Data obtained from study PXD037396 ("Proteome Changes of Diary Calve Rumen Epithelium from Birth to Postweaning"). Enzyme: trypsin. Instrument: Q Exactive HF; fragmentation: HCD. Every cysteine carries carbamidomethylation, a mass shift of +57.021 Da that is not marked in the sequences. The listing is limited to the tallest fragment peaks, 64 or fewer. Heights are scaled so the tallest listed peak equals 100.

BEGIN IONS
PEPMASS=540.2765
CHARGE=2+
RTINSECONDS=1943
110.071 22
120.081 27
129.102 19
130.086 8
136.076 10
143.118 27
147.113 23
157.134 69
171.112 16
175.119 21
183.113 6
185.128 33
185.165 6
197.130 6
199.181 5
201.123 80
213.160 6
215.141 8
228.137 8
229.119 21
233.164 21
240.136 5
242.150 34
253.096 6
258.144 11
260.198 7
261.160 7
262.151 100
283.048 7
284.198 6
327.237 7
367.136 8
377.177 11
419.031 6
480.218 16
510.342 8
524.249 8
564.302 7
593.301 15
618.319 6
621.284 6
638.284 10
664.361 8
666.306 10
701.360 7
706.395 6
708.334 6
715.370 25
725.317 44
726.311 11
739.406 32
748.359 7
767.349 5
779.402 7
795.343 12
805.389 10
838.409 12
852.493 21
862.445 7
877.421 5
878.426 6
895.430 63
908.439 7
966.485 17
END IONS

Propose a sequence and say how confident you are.
ALGLSNFN[+0.9840]SR (confidence 99%)

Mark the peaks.
120.081	immonium F
143.118	LG-CO internal
157.134	a2
171.112	LG internal
175.119	y1
183.113	LS-H2O internal
185.128	b2
201.123	LS internal
240.136	GLS-H2O internal
242.150	b3
258.144	GLS internal
262.151	y2
284.198	LGL internal
377.177	y3
524.249	y4
638.284	y5
725.317	y6
838.409	y7
877.421	y8-H2O
878.426	y8-H2O iso1
895.430	y8